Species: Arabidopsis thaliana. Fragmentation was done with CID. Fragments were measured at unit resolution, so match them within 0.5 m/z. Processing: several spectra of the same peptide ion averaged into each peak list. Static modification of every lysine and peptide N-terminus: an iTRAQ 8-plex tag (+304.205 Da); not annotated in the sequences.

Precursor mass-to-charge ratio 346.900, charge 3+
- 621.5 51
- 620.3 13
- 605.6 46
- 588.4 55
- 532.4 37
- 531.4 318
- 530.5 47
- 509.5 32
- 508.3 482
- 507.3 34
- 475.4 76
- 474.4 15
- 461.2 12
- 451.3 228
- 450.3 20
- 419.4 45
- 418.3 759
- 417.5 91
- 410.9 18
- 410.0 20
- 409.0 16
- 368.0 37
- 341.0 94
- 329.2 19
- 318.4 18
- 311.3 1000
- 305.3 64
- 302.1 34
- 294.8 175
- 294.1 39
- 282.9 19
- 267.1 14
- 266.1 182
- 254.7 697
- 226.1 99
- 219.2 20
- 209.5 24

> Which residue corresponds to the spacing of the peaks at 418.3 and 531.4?
Between the peaks lies a gap of 113.1, matching leucine or isoleucine (L/I), for which the residue mass is 113.1.

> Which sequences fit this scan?
LLPVPPV - 0.90

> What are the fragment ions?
[(508.3, "y5"), (621.5, "y6"), (418.3, "b1"), (531.4, "b2"), (341.0, "precursor-H2O³⁺"), (419.4, "b1 isotope"), (509.5, "y5 isotope"), (532.4, "b2 isotope")]